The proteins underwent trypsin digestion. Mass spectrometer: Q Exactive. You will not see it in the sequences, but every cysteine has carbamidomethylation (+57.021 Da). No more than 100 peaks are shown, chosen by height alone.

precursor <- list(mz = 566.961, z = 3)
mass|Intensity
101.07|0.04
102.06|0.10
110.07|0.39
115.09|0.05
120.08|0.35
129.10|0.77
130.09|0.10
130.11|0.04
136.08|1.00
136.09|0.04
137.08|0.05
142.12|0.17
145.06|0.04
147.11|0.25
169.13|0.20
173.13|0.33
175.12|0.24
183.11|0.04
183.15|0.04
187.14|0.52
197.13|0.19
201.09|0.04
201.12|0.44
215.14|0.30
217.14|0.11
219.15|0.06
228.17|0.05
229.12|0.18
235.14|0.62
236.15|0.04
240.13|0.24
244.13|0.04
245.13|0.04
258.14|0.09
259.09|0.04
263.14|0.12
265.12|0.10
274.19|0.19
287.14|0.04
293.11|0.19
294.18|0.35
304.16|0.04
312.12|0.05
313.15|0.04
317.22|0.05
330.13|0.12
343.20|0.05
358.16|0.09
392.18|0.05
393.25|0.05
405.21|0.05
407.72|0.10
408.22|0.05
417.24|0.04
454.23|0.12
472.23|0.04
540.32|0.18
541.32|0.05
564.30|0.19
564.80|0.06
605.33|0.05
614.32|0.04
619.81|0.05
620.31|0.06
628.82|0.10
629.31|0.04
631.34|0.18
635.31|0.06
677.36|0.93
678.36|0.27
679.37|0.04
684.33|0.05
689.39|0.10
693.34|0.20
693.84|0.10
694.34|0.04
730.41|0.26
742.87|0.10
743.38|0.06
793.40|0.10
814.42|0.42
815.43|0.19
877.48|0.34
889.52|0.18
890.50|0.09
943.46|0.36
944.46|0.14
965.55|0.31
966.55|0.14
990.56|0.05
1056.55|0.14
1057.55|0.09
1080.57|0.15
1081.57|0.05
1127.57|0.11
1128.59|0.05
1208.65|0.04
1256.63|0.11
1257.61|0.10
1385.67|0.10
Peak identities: no ion series assigned
Peptide: none found
Measured neutral mass: 1697.861 Da